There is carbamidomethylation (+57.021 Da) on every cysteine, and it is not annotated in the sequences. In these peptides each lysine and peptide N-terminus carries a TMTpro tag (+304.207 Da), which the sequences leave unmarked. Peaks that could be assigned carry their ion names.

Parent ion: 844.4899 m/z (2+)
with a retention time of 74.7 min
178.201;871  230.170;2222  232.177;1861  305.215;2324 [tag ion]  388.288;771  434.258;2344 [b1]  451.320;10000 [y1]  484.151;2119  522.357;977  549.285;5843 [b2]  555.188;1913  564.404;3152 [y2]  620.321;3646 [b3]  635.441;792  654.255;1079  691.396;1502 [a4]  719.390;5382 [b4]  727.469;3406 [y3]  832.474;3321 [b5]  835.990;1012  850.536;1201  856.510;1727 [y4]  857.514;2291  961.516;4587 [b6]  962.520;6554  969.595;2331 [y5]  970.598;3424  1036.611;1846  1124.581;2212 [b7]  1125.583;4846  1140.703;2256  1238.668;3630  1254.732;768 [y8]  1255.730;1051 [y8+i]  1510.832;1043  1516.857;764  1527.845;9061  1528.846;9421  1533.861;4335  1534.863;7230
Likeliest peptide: EDAVLEYLK - confident
Calculated monoisotopic mass: 1686.9689 Da
Explained intensity: 43%
Protein match: Moesin (Msn, P26041)
Position in protein: 185-193
Species: Mus musculus
Observed mass: 1686.965 Da
Order not fixed by the main ion series: none

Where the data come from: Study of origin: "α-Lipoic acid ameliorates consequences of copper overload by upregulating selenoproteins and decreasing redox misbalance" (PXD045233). Sample: Mus musculus. The sample: strain: 3T3-L1; material: preadipocytes; method: TMTpro labelling, no fractionation. The digestion used trypsin. The fragments were produced by HCD.